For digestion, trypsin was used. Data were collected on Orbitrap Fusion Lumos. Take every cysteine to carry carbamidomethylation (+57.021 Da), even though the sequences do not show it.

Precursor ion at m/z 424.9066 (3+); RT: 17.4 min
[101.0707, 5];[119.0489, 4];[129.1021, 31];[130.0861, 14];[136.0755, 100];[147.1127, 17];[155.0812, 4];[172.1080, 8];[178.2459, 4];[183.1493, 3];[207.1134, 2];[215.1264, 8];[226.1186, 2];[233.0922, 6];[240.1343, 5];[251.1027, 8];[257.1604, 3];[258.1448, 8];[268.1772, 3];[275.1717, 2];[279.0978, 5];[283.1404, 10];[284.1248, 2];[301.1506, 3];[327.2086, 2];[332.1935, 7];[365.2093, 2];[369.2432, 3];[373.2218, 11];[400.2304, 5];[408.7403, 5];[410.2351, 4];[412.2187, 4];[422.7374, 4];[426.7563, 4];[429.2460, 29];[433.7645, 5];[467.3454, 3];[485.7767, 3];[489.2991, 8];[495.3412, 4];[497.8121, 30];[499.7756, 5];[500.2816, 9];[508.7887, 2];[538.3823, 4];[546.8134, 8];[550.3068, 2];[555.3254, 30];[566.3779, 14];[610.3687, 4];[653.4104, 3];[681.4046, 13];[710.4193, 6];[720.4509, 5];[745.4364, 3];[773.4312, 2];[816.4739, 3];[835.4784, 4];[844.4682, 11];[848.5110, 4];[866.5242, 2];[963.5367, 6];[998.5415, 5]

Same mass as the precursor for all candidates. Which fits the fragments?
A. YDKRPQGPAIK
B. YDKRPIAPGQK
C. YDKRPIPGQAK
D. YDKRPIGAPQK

Option B: YDKRPIAPGQK.

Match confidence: confident
Assigned peaks: y(1) 147.1127, y(2) 275.1717, y(3) 332.1935, y(4) 429.2460, y(4)²⁺ 215.1264, y(5) 500.2816, y(7) 710.4193, y(8) 866.5242, y(8)²⁺ 433.7645, y(9)²⁺ 497.8121, y(10)²⁺ 555.3254, b(2) 279.0978, b(6) 773.4312, b(7) 844.4682, b(7)²⁺ 422.7374, b(9) 998.5415, b(9)²⁺ 499.7756, y(1)-H2O 129.1021, y(1)-NH3 130.0861, y(2)-H2O 257.1604, y(2)-NH3 258.1448, y(4)-NH3 412.2187, y(9)-NH3²⁺ 489.2991, y(10)-NH3²⁺ 546.8134, a(2) 251.1027, a(6) 745.4364, a(7) 816.4739, internal-PG 155.0812, internal-APG 226.1186, internal-PGQ 283.1404, internal-DKR 400.2304, internal-KRPI 495.3412, immonium Q 101.0707, immonium Y 136.0755